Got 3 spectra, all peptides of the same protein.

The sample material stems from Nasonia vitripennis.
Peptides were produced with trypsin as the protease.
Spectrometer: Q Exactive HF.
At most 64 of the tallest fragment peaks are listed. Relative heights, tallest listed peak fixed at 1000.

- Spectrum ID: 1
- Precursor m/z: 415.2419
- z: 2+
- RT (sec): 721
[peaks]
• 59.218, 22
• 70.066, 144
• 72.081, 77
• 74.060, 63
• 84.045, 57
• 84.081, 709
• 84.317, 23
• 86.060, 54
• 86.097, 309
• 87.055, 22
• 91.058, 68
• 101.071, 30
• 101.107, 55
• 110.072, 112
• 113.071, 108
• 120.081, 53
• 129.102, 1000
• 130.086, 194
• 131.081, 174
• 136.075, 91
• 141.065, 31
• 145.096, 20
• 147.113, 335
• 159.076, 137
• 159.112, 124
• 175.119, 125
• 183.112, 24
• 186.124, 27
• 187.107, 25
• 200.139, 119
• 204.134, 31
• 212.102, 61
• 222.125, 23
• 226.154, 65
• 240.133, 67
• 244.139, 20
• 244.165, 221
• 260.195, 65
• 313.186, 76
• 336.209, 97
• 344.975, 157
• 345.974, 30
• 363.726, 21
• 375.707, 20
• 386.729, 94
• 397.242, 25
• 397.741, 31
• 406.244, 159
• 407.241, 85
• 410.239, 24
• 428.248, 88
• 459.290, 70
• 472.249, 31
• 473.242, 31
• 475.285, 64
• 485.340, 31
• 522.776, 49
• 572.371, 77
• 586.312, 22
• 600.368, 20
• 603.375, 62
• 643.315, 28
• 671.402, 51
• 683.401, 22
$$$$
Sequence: GTADKLPK
Reliability: 0.99
Other candidates: nothing close
What each peak is:
- 70.066: immonium P
- 74.060: immonium T
- 84.081: immonium K-NH3
- 86.097: immonium L/I
- 101.107: immonium K
- 129.102: y1-H2O+
- 130.086: y1-NH3+
- 131.081: a2+
- 141.065: b2-H2O+
- 147.113: y1+
- 159.076: b2+
- 212.102: b3-H2O+
- 226.154: y2-H2O+
- 244.165: y2+
- 336.209: y6++
- 386.729: y7++
- 406.244: p-H2O++
- 428.248: internal ADKL
- 473.242: b5+
- 485.340: y4+
- 586.312: b6+
- 600.368: y5+
- 671.402: y6+

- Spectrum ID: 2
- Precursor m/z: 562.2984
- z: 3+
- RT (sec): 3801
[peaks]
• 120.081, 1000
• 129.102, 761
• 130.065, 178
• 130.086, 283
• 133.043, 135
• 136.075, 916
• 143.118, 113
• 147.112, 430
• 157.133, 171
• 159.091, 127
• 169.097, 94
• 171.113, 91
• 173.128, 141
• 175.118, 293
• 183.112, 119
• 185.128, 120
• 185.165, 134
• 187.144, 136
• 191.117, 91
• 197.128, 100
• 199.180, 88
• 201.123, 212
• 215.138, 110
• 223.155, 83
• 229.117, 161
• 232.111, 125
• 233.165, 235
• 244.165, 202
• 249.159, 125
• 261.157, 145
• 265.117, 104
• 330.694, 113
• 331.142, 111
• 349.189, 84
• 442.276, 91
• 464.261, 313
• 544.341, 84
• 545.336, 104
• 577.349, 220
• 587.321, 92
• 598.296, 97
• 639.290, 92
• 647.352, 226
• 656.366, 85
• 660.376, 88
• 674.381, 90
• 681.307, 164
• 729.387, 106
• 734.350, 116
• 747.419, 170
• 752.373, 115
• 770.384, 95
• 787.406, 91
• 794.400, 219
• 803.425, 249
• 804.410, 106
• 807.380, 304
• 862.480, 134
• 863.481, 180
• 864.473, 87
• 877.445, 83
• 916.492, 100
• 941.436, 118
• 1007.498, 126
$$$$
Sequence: HVINITSLC(+57.02)GIQAMK
Reliability: 0.99
Other candidates: nothing close
What each peak is:
- 129.102: y1-H2O+
- 130.086: y1-NH3+
- 133.043: immonium C(cam)
- 147.112: y1+
- 330.694: b6-H2O++
- 331.142: internal LC(+57.02)G
- 349.189: y3+
- 464.261: b4+
- 577.349: b5+
- 647.352: y6+
- 660.376: b6-H2O+
- 747.419: b7-H2O+
- 807.380: y7+
- 1007.498: y9+

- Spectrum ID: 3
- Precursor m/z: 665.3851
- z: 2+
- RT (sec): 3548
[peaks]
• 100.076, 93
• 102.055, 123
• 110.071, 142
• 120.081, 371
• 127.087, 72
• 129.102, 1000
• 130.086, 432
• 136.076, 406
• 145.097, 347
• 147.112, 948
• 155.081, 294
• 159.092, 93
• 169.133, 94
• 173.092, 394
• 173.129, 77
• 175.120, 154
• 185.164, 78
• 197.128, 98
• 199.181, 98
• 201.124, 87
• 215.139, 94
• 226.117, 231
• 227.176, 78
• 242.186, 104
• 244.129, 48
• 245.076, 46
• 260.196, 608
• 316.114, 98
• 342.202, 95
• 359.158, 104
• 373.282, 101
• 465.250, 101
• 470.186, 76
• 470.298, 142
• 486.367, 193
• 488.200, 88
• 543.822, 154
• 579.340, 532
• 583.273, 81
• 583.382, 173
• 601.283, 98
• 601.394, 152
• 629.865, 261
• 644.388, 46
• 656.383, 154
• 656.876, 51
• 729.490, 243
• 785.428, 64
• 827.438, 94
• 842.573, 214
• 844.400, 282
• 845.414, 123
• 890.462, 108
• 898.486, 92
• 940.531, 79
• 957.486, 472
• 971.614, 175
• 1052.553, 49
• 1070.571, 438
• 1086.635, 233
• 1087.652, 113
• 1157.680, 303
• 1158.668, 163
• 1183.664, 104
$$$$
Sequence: ATADELKDIIIK
Reliability: 0.99
Other candidates: nothing close
What each peak is:
- 102.055: immonium E
- 129.102: y1-H2O+
- 130.086: y1-NH3+
- 145.097: a2+
- 147.112: y1+
- 155.081: b2-H2O+
- 173.092: b2+
- 199.181: internal II-CO
- 226.117: b3-H2O+
- 227.176: internal II
- 242.186: y2-H2O+
- 244.129: b3+
- 245.076: internal DE
- 260.196: y2+
- 316.114: internal ADE
- 342.202: internal DII
- 359.158: b4+
- 373.282: y3+
- 470.186: b5-H2O+
- 470.298: internal LKDI
- 486.367: y4+
- 488.200: b5+
- 543.822: y9++
- 579.340: y10++
- 583.273: b6-H2O+
- 583.382: y5-H2O+
- 601.283: b6+
- 601.394: y5+
- 629.865: y11++
- 656.383: p-H2O++
- 656.876: p-NH3++
- 729.490: y6+
- 842.573: y7+
- 844.400: b8+
- 957.486: b9+
- 971.614: y8+
- 1052.553: b10-H2O+
- 1070.571: b10+
- 1086.635: y9+
- 1157.680: y10+
- 1183.664: b11+

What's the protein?
Sepiapterin reductase (A0A7M7GBY9).

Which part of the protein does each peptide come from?
GTADKLPK (51-58), ATADELKDIIIK (72-83), HVINITSLCGIQAMK (151-165).

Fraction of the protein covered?
They cover 35 of 262 residues (13%).